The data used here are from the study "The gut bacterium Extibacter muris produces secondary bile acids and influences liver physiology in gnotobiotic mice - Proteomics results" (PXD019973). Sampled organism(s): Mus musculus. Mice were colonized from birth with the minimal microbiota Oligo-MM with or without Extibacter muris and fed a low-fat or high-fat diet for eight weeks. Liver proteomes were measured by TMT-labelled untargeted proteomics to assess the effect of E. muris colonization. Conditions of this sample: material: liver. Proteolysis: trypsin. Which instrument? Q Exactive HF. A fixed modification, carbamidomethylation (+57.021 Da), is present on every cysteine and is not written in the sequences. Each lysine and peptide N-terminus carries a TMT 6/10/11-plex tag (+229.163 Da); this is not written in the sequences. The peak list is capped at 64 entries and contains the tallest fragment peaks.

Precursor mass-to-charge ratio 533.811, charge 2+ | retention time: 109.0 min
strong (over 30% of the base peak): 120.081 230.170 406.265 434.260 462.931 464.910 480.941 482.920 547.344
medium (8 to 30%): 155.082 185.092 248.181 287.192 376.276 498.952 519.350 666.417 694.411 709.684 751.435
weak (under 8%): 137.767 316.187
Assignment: GFLFGPSL
Est. probability: 98%
Modified residues: only the fixed ones | Formula: C50[13C]4H80N9[15N]O12 | Matched intensity: 47% | Bond coverage: 5 of 7 | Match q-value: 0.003 | Measured neutral mass: 1065.607 Da | Order not fixed by the main ion series: P6-L8
Assignments: 120.081 -> immonium F, 230.170 -> intact tag, 287.192 -> b1, 316.187 -> y3, 406.265 -> a2, 434.260 -> b2, 519.350 -> a3, 547.344 -> b3, 666.417 -> a4, 694.411 -> b4, 751.435 -> b5